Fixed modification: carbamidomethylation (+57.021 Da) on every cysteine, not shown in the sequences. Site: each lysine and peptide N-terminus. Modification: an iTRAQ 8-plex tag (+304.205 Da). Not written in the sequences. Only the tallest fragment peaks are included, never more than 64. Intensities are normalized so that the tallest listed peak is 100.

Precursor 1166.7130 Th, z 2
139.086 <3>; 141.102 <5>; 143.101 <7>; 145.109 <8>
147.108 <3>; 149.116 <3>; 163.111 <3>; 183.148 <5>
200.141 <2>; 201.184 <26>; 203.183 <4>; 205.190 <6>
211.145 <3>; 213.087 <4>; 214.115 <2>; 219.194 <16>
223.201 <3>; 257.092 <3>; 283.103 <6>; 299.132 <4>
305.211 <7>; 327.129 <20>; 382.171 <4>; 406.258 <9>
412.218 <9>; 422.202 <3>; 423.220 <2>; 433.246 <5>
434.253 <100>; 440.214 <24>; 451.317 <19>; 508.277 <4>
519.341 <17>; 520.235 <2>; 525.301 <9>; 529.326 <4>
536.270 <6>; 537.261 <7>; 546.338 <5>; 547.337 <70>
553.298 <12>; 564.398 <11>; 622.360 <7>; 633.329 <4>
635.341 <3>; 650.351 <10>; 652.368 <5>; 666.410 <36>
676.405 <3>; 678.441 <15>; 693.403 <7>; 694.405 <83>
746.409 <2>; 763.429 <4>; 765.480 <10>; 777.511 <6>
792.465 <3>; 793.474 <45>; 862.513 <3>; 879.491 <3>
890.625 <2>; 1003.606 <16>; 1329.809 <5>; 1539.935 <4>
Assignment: ELFVPLPDNLLVNLK
Certainty: 99%
Other possibilities: none close
Mods: only the fixed ones
Molecular formula: C96[13C]14H182N24[15N]2O28
Theoretical neutral mass: 2331.4027 Da
Error: +3.7 ppm
Matched intensity: 74%
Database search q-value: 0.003
Precursor neutral mass: 2331.411 Da
Stretches of unproven order: P5-L6, P7-L11
Assignments:
  183.148 internal PL-CO
  211.145 internal PL
  213.087 internal PD
  305.211 intact tag
  327.129 internal PDN
  406.258 a1
  423.220 internal PLPD
  434.253 b1
  440.214 internal LPDN
  451.317 y1
  519.341 a2
  529.326 b2-H2O
  537.261 internal PLPDN
  547.337 b2
  553.298 internal PDNLL
  564.398 y2
  650.351 internal PLPDNL
  652.368 internal PDNLLV
  666.410 a3
  678.441 y3
  694.405 b3
  765.480 a4
  777.511 y4
  793.474 b4
  1003.606 b6
  1329.809 y9
  1539.935 y11

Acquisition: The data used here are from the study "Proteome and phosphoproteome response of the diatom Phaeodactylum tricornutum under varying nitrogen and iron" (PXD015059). Source organism: Phaeodactylum tricornutum. Experimental condition: material: cells. Digested with trypsin. The experiment used LTQ Orbitrap Velos as its mass spectrometer.